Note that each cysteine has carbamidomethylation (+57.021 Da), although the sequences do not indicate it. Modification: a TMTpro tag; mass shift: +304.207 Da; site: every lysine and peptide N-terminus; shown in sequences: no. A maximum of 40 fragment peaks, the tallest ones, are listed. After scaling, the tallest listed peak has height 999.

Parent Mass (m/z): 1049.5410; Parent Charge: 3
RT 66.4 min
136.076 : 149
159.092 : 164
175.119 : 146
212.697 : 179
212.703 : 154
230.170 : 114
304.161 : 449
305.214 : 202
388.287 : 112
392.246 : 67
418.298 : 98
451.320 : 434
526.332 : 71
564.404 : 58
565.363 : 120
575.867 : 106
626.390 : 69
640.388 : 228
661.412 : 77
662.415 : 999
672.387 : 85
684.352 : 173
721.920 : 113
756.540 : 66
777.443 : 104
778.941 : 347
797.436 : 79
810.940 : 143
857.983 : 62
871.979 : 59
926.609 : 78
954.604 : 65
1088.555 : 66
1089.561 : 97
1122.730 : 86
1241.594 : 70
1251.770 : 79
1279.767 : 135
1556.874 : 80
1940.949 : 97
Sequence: LRPISM[+15.9949]PVEYNWVGDYEDPNK (confidence 90%)
Modifications: oxidation on M6
Elemental formula: C130[13C]14H218N30[15N]4O42S
Calculated mass: 3145.6040 Da
Explained intensity: 47%
Precursor neutral mass: 3145.601 Da
Order not shown by the fragments: R2-E9, Y10-N11, W12-V13, G14-E17
Annotated peaks: {"136.076": "imm(Y)", "159.092": "imm(W)", "305.214": "whole tag", "418.298": "b1", "451.320": "y1", "565.363": "y2", "662.415": "y3", "672.387": "b9^2+", "777.443": "y4", "810.940": "b11^2+", "954.604": "b6-64", "1241.594": "y8", "1279.767": "b9-64", "1556.874": "b11-64"}

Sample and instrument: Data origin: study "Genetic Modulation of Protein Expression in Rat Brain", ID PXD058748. Source species: Rattus norvegicus. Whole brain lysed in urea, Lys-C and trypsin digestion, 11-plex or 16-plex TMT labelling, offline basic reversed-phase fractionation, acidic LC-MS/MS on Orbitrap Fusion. Sample details: material: whole brain. The protein sample was treated with trypsin for digestion. MS2 spectra: HCD, acquired on Orbitrap Fusion.